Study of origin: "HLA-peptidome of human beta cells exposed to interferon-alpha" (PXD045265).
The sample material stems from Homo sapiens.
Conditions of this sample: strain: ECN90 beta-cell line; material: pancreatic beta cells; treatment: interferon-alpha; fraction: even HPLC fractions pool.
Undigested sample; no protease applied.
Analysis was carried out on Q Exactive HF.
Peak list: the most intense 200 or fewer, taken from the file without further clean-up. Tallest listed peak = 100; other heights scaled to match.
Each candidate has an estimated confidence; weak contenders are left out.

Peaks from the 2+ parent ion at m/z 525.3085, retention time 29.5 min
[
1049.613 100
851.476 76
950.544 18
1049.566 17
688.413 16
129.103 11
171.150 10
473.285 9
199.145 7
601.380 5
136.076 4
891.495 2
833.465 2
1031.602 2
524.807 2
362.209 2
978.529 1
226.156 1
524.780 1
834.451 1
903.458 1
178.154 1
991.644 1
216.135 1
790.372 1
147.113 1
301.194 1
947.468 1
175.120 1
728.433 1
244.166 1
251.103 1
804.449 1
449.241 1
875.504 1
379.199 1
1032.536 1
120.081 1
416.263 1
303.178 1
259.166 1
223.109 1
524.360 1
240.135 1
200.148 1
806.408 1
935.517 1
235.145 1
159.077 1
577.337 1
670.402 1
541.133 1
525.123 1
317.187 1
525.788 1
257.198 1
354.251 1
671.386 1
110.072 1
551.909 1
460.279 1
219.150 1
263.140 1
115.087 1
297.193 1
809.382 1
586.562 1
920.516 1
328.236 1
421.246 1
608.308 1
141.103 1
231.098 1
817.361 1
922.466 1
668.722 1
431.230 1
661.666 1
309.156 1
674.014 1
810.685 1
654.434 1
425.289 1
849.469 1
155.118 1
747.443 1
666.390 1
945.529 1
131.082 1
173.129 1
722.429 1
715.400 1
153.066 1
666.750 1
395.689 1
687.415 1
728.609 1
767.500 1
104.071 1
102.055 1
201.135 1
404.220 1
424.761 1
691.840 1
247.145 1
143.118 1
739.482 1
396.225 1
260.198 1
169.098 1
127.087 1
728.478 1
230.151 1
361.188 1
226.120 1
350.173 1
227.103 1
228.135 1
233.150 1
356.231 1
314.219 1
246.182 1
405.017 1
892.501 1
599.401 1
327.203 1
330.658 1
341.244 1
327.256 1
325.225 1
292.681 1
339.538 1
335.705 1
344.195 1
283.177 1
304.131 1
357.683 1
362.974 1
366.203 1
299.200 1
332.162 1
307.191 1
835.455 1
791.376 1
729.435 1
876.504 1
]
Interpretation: VVYSKGLQR
Assignment confidence: almost certain
PTMs: none
Chemical formula: C47H80N14O13
Monoisotopic mass: 1048.6029 Da
Precursor mass error: -0.5 ppm
Share of listed intensity explained: 80%
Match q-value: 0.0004
Taxon: Homo sapiens
Observed mass: 1048.602 Da
Marked peaks:
* 136.076 = immonium Y
* 171.150 = a2
* 175.120 = y1
* 199.145 = b2
* 200.148 = b2 iso1
* 216.135 = int(SK)
* 223.109 = int(YS-28)
* 235.145 = int(VY-28)
* 251.103 = int(YS)
* 263.140 = int(VY)
* 292.681 = y5-17^2
* 301.194 = y5^2
* 303.178 = y2
* 332.162 = int(VYS-18)
* 335.705 = y6-18^2
* 344.195 = b3-18
* 350.173 = int(VYS)
* 361.188 = int(YSK-18)
* 362.209 = b3
* 379.199 = int(YSK)
* 416.263 = y3
* 421.246 = a4
* 431.230 = b4-18
* 449.241 = b4
* 473.285 = y4
* 577.337 = b5
* 601.380 = y5
* 670.402 = y6-18
* 671.386 = y6-17
* 688.413 = y6
* 747.443 = b7
* 833.465 = y7-18
* 834.451 = y7-17
* 835.455 = y7-17 iso1
* 851.476 = y7
* 875.504 = b8
* 876.504 = b8 iso1
* 950.544 = y8
* 1049.613 = prec